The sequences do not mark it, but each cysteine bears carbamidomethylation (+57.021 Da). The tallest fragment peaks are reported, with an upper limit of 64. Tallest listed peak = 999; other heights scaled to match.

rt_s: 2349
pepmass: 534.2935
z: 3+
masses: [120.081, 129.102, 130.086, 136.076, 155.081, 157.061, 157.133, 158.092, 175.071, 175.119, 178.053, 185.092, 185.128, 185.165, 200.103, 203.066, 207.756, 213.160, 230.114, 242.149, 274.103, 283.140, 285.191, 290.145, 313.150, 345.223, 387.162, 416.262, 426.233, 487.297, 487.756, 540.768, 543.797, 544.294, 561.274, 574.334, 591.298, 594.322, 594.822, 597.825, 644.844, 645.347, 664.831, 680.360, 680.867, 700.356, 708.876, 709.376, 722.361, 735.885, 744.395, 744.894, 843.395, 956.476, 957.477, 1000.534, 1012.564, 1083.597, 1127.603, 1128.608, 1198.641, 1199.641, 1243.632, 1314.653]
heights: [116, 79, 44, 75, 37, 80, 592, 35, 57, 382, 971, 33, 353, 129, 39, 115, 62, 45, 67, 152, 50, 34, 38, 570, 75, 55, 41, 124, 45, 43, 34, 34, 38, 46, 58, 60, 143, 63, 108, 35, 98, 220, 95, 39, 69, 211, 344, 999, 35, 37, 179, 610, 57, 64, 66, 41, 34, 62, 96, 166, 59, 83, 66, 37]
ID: LAGATTIIAIDRDDR
Confidence: near certain, 99%
Modifications: none
Molecular formula: C67H117N21O24
Theoretical neutral mass: 1599.8580 Da
Precursor mass error: +0.4 ppm
Share of listed intensity explained: 40%
Protein: Zn-dependent alcohol dehydrogenase class III (RAM_43205, A0A9R0P689)
Order taken from the database: I7-D11, R12-D13
Assigned peaks: y1 175.119 | y2 290.145 | y4 561.274 | y9++ 543.797 | y10++ 594.322 | y11++ 644.844 | y12++ 680.360 | y13++ 708.876 | y14++ 744.395 | b2 185.128 | b3 242.149 | y1-NH3 158.092 | y3-H2O 387.162 | y7-NH3 843.395 | y8-NH3 956.476 | y13-NH3++ 700.356 | y14-NH3++ 735.885 | a2 157.133 | internal-AGA 200.103 | internal-GAT 230.114 | y9++ iso1 544.294 | y8-NH3 iso1 957.477

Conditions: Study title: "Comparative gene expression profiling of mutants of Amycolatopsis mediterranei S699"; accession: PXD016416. Sample species: Amycolatopsis mediterranei S699. Sample conditions: material: cells. Digestion: trypsin. Data acquired on Q Exactive.